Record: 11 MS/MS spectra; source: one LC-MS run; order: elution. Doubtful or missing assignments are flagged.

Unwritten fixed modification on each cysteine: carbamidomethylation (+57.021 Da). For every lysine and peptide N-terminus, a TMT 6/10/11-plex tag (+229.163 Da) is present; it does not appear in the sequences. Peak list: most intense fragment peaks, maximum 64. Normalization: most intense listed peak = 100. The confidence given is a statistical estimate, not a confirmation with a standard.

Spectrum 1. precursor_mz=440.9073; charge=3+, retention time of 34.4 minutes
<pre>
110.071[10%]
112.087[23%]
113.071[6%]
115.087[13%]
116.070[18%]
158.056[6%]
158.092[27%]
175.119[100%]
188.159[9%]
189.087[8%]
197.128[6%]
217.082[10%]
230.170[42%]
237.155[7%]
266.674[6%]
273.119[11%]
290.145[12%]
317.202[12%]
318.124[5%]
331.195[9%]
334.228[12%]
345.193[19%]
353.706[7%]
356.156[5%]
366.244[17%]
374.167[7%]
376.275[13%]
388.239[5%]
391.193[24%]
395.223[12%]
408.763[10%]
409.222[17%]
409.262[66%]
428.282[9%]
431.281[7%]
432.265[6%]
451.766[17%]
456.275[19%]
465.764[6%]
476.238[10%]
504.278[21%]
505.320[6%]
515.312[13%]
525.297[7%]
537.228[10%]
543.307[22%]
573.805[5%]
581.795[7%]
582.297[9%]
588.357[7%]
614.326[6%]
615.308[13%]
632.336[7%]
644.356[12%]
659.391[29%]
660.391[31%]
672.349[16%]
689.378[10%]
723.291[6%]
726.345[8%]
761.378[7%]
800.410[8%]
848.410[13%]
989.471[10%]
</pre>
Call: SRSEQLTDR (very high, 99%)
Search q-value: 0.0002; Order not shown by the fragments: none
Fragment ions: 112.087 -> imm(R-NH3) | 158.092 -> y1-NH3 | 175.119 -> y1 | 189.087 -> internal SE-CO | 217.082 -> internal SE | 230.170 -> tag ion | 237.155 -> b2++ | 273.119 -> y2-NH3 | 290.145 -> y2 | 317.202 -> b1 | 345.193 -> b4++ | 374.167 -> y3-NH3 | 391.193 -> y3 | 409.222 -> b5++ | 456.275 -> b2-NH3 | 465.764 -> b6++ | 504.278 -> y4 | 543.307 -> b3-NH3 | 573.805 -> b8++ | 614.326 -> y5-H2O | 615.308 -> y5-NH3 | 632.336 -> y5 | 672.349 -> b4-NH3 | 689.378 -> b4 | 761.378 -> y6 | 800.410 -> b5-NH3 | 848.410 -> y7

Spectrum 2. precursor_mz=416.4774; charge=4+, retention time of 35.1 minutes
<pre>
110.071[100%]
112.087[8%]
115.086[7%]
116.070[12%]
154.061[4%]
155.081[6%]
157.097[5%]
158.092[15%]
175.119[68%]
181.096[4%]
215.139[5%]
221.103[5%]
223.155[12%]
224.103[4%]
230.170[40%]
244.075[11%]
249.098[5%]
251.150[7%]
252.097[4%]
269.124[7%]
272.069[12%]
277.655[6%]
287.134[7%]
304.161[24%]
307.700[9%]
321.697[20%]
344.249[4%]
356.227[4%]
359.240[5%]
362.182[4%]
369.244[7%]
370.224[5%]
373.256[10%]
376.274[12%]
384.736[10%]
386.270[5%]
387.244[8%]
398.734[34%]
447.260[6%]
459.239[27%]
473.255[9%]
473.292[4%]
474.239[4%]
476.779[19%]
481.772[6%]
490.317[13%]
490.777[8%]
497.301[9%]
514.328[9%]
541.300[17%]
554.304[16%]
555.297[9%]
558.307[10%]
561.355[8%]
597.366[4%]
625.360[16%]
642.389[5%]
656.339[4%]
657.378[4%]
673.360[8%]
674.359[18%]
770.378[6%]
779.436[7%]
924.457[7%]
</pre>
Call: RQQPGPSEHIER (very high, 99%)
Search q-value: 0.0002; Order not shown by the fragments: H9-I10
Fragment ions: 110.071 -> imm(H) | 112.087 -> imm(R-NH3) | 155.081 -> internal PG | 158.092 -> y1-NH3 | 175.119 -> y1 | 223.155 -> internal HI-CO | 230.170 -> tag ion | 251.150 -> internal HI | 277.655 -> y4++ | 287.134 -> y2-NH3 | 304.161 -> y2 | 321.697 -> b3++ | 370.224 -> b4++ | 386.270 -> b1 | 398.734 -> b5++ | 447.260 -> b6++ | 481.772 -> b7-H2O++ | 490.777 -> b7++ | 497.301 -> b2-NH3 | 514.328 -> b2 | 554.304 -> y4 | 555.297 -> b8++ | 625.360 -> b3-NH3 | 642.389 -> b3 | 770.378 -> y6 | 779.436 -> b5-NH3 | 924.457 -> y8

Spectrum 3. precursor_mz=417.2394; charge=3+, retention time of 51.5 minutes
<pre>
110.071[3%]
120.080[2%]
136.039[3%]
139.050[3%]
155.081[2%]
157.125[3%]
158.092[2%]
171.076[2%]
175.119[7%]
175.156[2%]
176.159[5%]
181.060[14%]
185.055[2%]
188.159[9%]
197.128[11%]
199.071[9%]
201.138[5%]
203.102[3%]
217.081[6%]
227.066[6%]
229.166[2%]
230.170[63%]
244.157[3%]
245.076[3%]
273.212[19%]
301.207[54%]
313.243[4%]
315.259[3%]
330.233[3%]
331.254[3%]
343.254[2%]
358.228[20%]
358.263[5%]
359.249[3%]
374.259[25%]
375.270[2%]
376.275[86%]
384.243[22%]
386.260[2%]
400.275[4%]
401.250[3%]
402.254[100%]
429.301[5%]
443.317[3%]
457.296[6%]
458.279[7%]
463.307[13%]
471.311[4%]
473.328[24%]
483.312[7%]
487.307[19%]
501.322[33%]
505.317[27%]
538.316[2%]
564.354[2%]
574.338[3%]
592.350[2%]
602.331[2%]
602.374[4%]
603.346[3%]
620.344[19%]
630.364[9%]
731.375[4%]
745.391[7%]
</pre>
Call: ATVEDEK (very high, 99%)
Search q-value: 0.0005; Order not shown by the fragments: none
Fragment ions: 217.081 -> internal ED-CO | 227.066 -> internal ED-H2O | 230.170 -> tag ion | 244.157 -> y2-H2O++ | 245.076 -> internal ED | 273.212 -> a1 | 301.207 -> b1 | 358.263 -> y1-H2O | 359.249 -> y1-NH3 | 374.259 -> a2 | 376.275 -> y1 | 384.243 -> b2-H2O | 402.254 -> b2 | 473.328 -> a3 | 483.312 -> b3-H2O | 487.307 -> y2-H2O | 501.322 -> b3 | 505.317 -> y2 | 602.331 -> y3-H2O | 602.374 -> a4 | 620.344 -> y3 | 630.364 -> b4 | 731.375 -> y4-H2O | 745.391 -> b5

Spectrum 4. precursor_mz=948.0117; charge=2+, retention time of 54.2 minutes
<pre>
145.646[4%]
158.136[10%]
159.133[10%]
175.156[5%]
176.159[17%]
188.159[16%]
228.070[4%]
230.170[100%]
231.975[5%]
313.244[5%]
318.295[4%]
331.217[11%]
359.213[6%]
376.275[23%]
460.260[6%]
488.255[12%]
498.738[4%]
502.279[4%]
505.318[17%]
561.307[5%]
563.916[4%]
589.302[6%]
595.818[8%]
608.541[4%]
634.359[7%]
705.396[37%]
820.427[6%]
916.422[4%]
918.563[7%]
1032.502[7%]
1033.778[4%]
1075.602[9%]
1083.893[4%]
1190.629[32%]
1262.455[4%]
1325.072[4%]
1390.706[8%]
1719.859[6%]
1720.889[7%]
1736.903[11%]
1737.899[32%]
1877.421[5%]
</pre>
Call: EETKEDAEEK (very high, 99%)
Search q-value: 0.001; Order not shown by the fragments: K4-E5
Fragment ions: 230.170 -> tag ion | 331.217 -> a1 | 359.213 -> b1 | 376.275 -> y1 | 460.260 -> a2 | 488.255 -> b2 | 505.318 -> y2 | 561.307 -> a3 | 589.302 -> b3 | 595.818 -> b6++ | 634.359 -> y3 | 705.396 -> y4 | 820.427 -> y5 | 1075.602 -> b5 | 1190.629 -> b6 | 1390.706 -> b8

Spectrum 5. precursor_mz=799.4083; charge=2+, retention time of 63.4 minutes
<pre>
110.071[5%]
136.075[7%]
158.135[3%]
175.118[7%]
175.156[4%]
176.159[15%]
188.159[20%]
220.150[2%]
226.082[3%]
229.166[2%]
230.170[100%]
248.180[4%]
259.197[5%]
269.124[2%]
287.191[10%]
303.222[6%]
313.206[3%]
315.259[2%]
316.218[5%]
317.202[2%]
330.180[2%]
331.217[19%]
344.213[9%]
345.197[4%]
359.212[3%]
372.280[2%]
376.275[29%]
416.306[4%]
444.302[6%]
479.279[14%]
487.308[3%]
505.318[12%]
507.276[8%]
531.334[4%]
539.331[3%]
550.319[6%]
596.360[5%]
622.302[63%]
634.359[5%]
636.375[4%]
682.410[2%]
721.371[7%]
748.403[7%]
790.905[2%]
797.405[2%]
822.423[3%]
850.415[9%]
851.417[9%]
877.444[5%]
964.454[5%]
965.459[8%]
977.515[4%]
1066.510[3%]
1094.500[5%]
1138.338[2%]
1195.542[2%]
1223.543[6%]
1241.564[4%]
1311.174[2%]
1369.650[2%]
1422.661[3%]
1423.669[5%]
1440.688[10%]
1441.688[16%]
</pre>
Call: GGYDVENEEK (very high, 99%)
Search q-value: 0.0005; Order not shown by the fragments: none
Fragment ions: 136.075 -> imm(Y) | 230.170 -> tag ion | 259.197 -> a1 | 287.191 -> b1 | 316.218 -> a2 | 344.213 -> b2 | 376.275 -> y1 | 479.279 -> a3 | 487.308 -> y2-H2O | 505.318 -> y2 | 507.276 -> b3 | 622.302 -> b4 | 634.359 -> y3 | 721.371 -> b5 | 748.403 -> y4 | 822.423 -> a6 | 850.415 -> b6 | 851.417 -> b6 iso1 | 877.444 -> y5 | 964.454 -> b7

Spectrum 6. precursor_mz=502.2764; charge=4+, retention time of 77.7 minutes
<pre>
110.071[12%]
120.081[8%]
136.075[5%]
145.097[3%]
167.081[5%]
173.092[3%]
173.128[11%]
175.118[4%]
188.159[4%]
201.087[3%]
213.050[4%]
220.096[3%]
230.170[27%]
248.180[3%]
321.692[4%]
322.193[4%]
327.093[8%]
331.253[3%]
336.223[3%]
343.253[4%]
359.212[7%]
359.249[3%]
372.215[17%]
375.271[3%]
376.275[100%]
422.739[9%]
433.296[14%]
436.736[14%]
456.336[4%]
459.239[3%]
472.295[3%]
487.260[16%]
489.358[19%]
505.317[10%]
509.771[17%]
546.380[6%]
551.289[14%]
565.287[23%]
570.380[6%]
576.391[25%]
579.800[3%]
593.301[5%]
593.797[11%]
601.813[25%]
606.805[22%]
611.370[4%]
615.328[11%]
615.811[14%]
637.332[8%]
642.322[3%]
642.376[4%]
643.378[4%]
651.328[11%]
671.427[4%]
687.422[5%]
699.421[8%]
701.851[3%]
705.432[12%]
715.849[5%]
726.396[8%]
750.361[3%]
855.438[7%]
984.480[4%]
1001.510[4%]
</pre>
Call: ELRDEEQTAESIK (very high, 99%)
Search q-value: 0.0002; Order not shown by the fragments: R3-D4
Fragment ions: 145.097 -> internal TA-CO | 173.092 -> internal TA | 201.087 -> internal AE | 230.170 -> tag ion | 359.212 -> b1 | 359.249 -> y1-NH3 | 372.215 -> b4++ | 376.275 -> y1 | 436.736 -> b5++ | 472.295 -> b2 | 489.358 -> y2 | 565.287 -> b7++ | 576.391 -> y3 | 606.805 -> b8-H2O++ | 611.370 -> b3-NH3 | 615.811 -> b8++ | 642.322 -> b9-H2O++ | 651.328 -> b9++ | 687.422 -> y4-H2O | 705.432 -> y4 | 715.849 -> b10++ | 726.396 -> b4-NH3 | 750.361 -> b11-H2O++ | 855.438 -> b5-NH3 | 984.480 -> b6-NH3 | 1001.510 -> b6

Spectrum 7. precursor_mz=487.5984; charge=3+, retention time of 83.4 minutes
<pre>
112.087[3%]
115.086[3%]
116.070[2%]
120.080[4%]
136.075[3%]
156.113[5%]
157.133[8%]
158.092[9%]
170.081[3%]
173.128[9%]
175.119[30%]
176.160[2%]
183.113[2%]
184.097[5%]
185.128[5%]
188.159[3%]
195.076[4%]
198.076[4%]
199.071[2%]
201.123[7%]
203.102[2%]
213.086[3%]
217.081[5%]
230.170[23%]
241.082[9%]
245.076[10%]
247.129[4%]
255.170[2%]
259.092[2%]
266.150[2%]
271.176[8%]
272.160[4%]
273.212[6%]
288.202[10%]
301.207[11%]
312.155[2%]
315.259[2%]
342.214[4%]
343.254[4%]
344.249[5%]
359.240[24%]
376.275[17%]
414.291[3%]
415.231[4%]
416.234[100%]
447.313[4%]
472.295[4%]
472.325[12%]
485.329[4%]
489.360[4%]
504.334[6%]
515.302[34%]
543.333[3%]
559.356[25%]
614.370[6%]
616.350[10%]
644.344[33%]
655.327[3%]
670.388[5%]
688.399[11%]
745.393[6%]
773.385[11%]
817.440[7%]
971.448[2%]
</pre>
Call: ADVEEESLALR (very high, 99%)
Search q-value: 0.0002; Order not shown by the fragments: none
Fragment ions: 112.087 -> imm(R-NH3) | 157.133 -> internal LA-CO | 158.092 -> y1-NH3 | 173.128 -> internal SL-CO | 175.119 -> y1 | 183.113 -> internal SL-H2O | 185.128 -> internal LA | 199.071 -> internal ES-H2O | 201.123 -> internal SL | 217.081 -> internal ES | 230.170 -> tag ion | 241.082 -> internal EE-H2O | 259.092 -> internal EE | 271.176 -> y2-NH3 | 272.160 -> internal SLA | 273.212 -> a1 | 288.202 -> y2 | 301.207 -> b1 | 342.214 -> y3-NH3 | 359.240 -> y3 | 416.234 -> b2 | 472.325 -> y4 | 515.302 -> b3 | 559.356 -> y5 | 616.350 -> a4 | 644.344 -> b4 | 670.388 -> y6-H2O | 688.399 -> y6 | 745.393 -> a5 | 773.385 -> b5 | 817.440 -> y7 | 971.448 -> b7-H2O

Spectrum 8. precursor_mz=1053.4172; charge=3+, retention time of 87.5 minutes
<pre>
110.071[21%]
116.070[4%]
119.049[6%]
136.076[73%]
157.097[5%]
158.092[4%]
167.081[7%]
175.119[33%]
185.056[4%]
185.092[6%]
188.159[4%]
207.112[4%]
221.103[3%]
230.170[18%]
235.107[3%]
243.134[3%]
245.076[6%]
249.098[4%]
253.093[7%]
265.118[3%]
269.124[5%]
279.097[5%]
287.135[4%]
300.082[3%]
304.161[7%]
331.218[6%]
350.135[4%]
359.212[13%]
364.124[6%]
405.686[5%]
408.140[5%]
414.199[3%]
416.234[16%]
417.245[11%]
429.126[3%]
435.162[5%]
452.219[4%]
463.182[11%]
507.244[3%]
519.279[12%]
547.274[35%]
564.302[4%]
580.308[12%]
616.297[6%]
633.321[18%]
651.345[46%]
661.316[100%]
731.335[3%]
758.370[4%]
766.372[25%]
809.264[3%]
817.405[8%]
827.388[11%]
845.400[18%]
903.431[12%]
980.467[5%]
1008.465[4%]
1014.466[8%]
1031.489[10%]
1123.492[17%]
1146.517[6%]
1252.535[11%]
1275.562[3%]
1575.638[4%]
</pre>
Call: EGMNPSYDEYADS(ph)DEDQHDAYLER (low, 60%); alternatively EGMNPSYDEY(ph)ADSDEDQHDAYLER (low, 40%)
The doubt is over which residue is modified.
Fragment ions, taking the likeliest candidate: 110.071 -> imm(H) | 136.076 -> imm(Y) | 157.097 -> internal PS-CO | 158.092 -> y1-NH3 | 167.081 -> internal PS-H2O | 175.119 -> y1 | 185.092 -> internal PS | 207.112 -> internal YA-CO | 230.170 -> tag ion | 235.107 -> internal YA | 243.134 -> internal LE | 245.076 -> internal DE | 253.093 -> internal HD | 279.097 -> internal YD | 287.135 -> y2-NH3 | 304.161 -> y2 | 331.218 -> a1 | 350.135 -> internal YAD | 359.212 -> b1 | 408.140 -> internal YDE | 416.234 -> b2 | 417.245 -> y3 | 452.219 -> y7++ | 463.182 -> internal PSYD | 507.244 -> y8-H2O++ | 519.279 -> a3 | 547.274 -> b3 | 580.308 -> y4 | 633.321 -> a4 | 651.345 -> y5 | 661.316 -> b4 | 758.370 -> b5 | 766.372 -> y6 | 817.405 -> a6 | 827.388 -> b6-H2O | 845.400 -> b6 | 903.431 -> y7 | 980.467 -> a7 | 1008.465 -> b7 | 1014.466 -> y8-NH3 | 1031.489 -> y8 | 1123.492 -> b8 | 1146.517 -> y9 | 1252.535 -> b9 | 1275.562 -> y10

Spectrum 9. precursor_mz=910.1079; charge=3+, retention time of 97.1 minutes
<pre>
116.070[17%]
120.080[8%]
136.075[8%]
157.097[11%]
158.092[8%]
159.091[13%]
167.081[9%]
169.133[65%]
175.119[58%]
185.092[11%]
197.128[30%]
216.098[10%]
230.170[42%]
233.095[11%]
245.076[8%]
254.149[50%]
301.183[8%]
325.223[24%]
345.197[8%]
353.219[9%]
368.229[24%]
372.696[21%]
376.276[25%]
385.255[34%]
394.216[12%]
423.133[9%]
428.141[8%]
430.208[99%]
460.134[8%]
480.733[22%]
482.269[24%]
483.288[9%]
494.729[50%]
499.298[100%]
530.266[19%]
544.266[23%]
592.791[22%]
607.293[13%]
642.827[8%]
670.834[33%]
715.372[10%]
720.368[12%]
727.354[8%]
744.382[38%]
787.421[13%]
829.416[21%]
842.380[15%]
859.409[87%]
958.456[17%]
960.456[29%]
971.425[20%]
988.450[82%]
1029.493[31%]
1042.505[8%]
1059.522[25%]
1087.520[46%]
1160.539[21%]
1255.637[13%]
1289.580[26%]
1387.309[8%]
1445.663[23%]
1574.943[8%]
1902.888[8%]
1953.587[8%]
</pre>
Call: RNEDDEVPVGVEMAENTDNPLR (very high, 99%)
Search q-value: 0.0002; Order not shown by the fragments: R1-D4, T17-D18, P20-L21
Fragment ions: 157.097 -> internal VG | 158.092 -> y1-NH3 | 169.133 -> internal VP-CO | 175.119 -> y1 | 197.128 -> internal VP | 216.098 -> internal NT | 230.170 -> tag ion | 245.076 -> internal ED | 254.149 -> internal PVG | 353.219 -> internal VPVG | 368.229 -> y3-NH3 | 372.696 -> b4++ | 385.255 -> y3 | 430.208 -> b5++ | 482.269 -> y4-NH3 | 483.288 -> b2-NH3 | 494.729 -> b6++ | 499.298 -> y4 | 544.266 -> b7++ | 592.791 -> b8++ | 670.834 -> b10++ | 715.372 -> y6 | 720.368 -> b11++ | 727.354 -> b4-NH3 | 744.382 -> b4 | 829.416 -> y7 | 842.380 -> b5-NH3 | 859.409 -> b5 | 958.456 -> y8 | 960.456 -> a6 | 971.425 -> b6-NH3 | 988.450 -> b6 | 1029.493 -> y9 | 1059.522 -> a7 | 1087.520 -> b7 | 1160.539 -> y10 | 1289.580 -> y11 | 1445.663 -> y13

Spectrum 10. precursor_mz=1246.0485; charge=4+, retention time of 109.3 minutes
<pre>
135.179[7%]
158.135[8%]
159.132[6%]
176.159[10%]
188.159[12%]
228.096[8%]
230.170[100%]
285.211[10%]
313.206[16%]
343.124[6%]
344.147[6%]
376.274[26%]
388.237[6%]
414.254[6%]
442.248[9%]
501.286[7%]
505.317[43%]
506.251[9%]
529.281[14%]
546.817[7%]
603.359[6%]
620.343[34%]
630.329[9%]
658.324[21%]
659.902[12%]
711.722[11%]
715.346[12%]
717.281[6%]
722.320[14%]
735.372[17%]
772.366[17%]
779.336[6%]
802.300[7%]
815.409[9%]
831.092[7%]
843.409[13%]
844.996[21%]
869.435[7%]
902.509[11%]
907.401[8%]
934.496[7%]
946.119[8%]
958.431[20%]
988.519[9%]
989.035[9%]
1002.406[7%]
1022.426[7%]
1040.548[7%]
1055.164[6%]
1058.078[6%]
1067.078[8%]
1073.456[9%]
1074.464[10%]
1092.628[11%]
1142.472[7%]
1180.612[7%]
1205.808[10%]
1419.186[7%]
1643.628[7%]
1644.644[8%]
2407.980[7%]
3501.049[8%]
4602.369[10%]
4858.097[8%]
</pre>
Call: M(ox)ESEGGADDS(ph)AEEGDLLDDDDNEDRGDDQLELIKDDEK (high, 90%)
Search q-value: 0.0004; Order not shown by the fragments: M1-E2, S3-E4, G6-A7, D9-D27, Q29-E31
Fragment ions: 230.170 -> tag ion | 344.147 -> internal LDD | 376.274 -> y1 | 442.248 -> b2-CH4SO | 505.317 -> y2 | 506.251 -> b2 | 529.281 -> b3-CH4SO | 546.817 -> y5++ | 603.359 -> y6++ | 620.343 -> y3 | 658.324 -> b4-CH4SO | 659.902 -> y7++ | 715.346 -> b5-CH4SO | 722.320 -> b4 | 735.372 -> y4 | 772.366 -> b6-CH4SO | 779.336 -> b5 | 844.996 -> y10++ | 902.509 -> y11++ | 907.401 -> b7 | 958.431 -> b8-CH4SO | 1022.426 -> b8 | 1073.456 -> b9-CH4SO | 1074.464 -> b9-CH4SO iso1 | 1092.628 -> y5

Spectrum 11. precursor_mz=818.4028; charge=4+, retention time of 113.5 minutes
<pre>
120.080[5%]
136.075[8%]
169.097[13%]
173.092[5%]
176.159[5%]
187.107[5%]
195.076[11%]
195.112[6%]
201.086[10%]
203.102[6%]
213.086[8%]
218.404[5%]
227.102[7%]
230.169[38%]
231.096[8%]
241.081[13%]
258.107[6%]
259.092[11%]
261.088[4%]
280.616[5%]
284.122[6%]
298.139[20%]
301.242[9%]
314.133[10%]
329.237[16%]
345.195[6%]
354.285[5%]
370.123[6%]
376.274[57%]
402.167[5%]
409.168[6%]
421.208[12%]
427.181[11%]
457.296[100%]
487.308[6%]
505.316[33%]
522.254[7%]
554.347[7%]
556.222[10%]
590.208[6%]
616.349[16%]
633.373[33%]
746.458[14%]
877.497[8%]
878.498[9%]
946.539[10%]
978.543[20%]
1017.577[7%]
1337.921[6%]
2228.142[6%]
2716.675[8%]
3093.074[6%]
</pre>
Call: VQPPPETPAEEEMETETEAEALQEK (high, 90%)
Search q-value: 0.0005; Order not shown by the fragments: P4-E6, P8-E18, E20-A21
Fragment ions: 169.097 -> internal PA | 173.092 -> internal AE-CO | 195.112 -> internal PP | 201.086 -> internal AE | 203.102 -> internal ET-CO | 213.086 -> internal ET-H2O | 227.102 -> internal PE | 230.169 -> tag ion | 231.096 -> internal ET | 241.081 -> internal EE-H2O | 258.107 -> internal QE | 259.092 -> internal EE | 261.088 -> internal EM | 298.139 -> internal PAE | 301.242 -> a1 | 329.237 -> b1 | 376.274 -> y1 | 421.208 -> internal PPPE | 427.181 -> internal PAEE | 457.296 -> b2 | 487.308 -> y2-H2O | 505.316 -> y2 | 522.254 -> internal PPPET | 554.347 -> b3 | 556.222 -> internal PAEEE | 616.349 -> y3-NH3 | 633.373 -> y3 | 746.458 -> y4 | 877.497 -> b6 | 878.498 -> b6 iso1 | 946.539 -> y6 | 978.543 -> b7 | 1017.577 -> y7

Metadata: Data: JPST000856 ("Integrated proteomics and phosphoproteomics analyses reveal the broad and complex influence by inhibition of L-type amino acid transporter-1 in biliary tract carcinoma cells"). The sample material stems from Homo sapiens. Conditions of this sample: strain: KKU-213; material: biliary tract cancer cells; extract: whole proteome. Digestion protease: trypsin. Instrument for these spectra: Q Exactive.